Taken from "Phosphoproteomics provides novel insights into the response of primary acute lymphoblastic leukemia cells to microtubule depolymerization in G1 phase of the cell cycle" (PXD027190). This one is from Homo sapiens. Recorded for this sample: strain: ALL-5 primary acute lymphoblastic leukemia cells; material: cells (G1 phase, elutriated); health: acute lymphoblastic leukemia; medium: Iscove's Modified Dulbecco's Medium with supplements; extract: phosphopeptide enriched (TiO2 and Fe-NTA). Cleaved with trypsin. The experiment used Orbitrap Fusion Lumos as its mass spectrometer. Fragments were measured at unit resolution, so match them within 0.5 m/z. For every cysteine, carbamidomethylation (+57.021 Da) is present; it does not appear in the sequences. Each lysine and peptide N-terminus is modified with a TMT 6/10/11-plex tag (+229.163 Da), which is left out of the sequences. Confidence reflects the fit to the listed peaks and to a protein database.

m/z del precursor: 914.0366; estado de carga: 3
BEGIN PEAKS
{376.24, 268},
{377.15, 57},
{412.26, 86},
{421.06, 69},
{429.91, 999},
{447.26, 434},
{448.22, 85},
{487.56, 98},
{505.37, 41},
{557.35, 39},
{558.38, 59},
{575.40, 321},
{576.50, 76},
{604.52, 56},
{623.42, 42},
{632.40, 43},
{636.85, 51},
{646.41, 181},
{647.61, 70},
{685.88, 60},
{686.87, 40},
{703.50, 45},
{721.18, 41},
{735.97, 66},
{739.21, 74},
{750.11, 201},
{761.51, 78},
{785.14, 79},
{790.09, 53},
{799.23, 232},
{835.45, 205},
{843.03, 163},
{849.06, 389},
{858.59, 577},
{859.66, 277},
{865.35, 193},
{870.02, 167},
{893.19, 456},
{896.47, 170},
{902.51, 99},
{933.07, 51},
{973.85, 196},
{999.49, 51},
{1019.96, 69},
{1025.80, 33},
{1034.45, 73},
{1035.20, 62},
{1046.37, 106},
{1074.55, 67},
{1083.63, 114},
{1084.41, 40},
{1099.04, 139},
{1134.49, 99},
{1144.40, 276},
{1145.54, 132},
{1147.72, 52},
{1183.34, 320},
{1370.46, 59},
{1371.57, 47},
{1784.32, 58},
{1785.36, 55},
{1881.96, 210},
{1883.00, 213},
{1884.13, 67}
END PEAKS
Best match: TWDDDS[Phospho]DPES[Phospho]ETDPDAQAK
P(correct): 90%
Lower-ranked matches: T[Phospho]WDDDSDPES[Phospho]ETDPDAQAK (5%)
Same sequence; the site is what is uncertain.
Modifications: phosphorylation on S6 and phosphorylation on S10 | Theoretical neutral mass: 2739.0880 Da | Explained intensity: 65% | Cleavages seen: 10 of 18 | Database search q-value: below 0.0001 | Protein match: F-box/WD repeat-containing protein 9 (FBXW9, Q5XUX1) | Protein positions: 13-31 | Protein's organism: Homo sapiens | Observed mass: 2739.088 Da | Residues whose order the peaks leave open: T1-D3, D4-D7, P8-E11
Assigned peaks under the best match: [(429.91, "y6++"), (858.59, "y6+"), (893.19, "b13-H3PO4++"), (447.26, "y2+"), (575.40, "y3+"), (1183.34, "b18++"), (859.66, "y6+ iso1"), (1144.40, "b7+"), (376.24, "y1+"), (799.23, "y12++"), (835.45, "b12-H3PO4++"), (750.11, "y12-H3PO4++ or y11++"), (646.41, "y4+"), (1145.54, "b7+ iso1"), (1083.63, "b16++"), (487.56, "y7++"), (448.22, "y2+ iso1"), (785.14, "b11-H3PO4++"), (761.51, "y5+"), (576.50, "y3+ iso1"), (1034.45, "b16-H3PO4++"), (647.61, "y4+ iso1"), (1074.55, "y8+"), (558.38, "y3-NH3+"), (377.15, "y1+ iso1"), (604.52, "a3+"), (790.09, "y12-H2O++"), (1147.72, "b17++"), (933.07, "b13-H2O++"), (632.40, "b3+"), (557.35, "y3-H2O+")]